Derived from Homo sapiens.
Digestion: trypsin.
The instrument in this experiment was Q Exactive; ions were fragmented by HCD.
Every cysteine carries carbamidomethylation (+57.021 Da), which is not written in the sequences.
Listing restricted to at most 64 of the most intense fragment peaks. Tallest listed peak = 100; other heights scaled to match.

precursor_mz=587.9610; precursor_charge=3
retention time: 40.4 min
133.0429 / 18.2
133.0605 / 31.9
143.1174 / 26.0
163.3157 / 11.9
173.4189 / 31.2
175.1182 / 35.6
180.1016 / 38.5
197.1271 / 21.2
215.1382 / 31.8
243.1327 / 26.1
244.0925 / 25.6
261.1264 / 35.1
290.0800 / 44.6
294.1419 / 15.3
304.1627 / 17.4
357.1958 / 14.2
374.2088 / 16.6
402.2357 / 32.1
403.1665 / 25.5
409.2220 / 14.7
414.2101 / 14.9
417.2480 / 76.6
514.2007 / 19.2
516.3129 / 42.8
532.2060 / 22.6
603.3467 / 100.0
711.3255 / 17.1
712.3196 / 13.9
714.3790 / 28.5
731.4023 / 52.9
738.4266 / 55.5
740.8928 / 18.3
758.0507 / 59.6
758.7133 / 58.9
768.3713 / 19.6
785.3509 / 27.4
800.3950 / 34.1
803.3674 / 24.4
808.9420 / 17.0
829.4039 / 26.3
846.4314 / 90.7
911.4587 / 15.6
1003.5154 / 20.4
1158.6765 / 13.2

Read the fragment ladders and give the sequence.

At charge 3+, a precursor m/z of 587.9610 gives a neutral mass of 1760.861 Da.

For the y series, read from the C-terminus and start from water plus a proton (19.018):
y1 175.1182: +156.1004 = R
y2 304.1627: +129.0445 = E
y3 417.2480: +113.0853 = L/I
y4 516.3129: +99.0649 = V
y5 603.3467: +87.0338 = S
y6 731.4023: +128.0556 = Q
y7 846.4314: +115.0291 = D
From the last y ion to the intact peptide (MH+): 915.44 = a gap (residues unknown)

b series, N-terminal residue first, counted from a proton (1.007):
b2 243.1327: +242.1254 = a gap (could be E + L/I, or K + N, in either order)
b3 403.1665: +160.0338 = C(+57.02)
b4 532.2060: +129.0395 = E
b ion 803.3674: +271.1614 = a gap (residues unknown)

The complement of y 846.4314 lies 113.08 from b 803.3674: L/I

From these steps alone: (242.1254 Da)CE(271.1614 Da)LDQSVLER. Any L could be I.

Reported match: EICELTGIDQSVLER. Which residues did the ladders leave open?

The gap of 242.1254 is EI, calculated 242.127.
The gap of 271.1614 is LTG, calculated 271.153.
Calculated mass 1760.861 Da; observed 1760.861 Da.

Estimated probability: 0.99
Explained peaks: 133.04 [Imm-C(cam)] | 175.12 [y1] | 215.14 [a2] | 243.13 [b2] | 244.09 [internal DQ] | 290.08 [internal CE] | 304.16 [y2] | 357.20 [y6-H2O^2] | 403.17 [b3] | 417.25 [y3] | 514.20 [b4-H2O] | 516.31 [y4] | 532.21 [b4] | 603.35 [y5] | 714.38 [y6-NH3] | 731.40 [y6] | 785.35 [b7-H2O] | 803.37 [b7] | 829.40 [y7-NH3] | 846.43 [y7]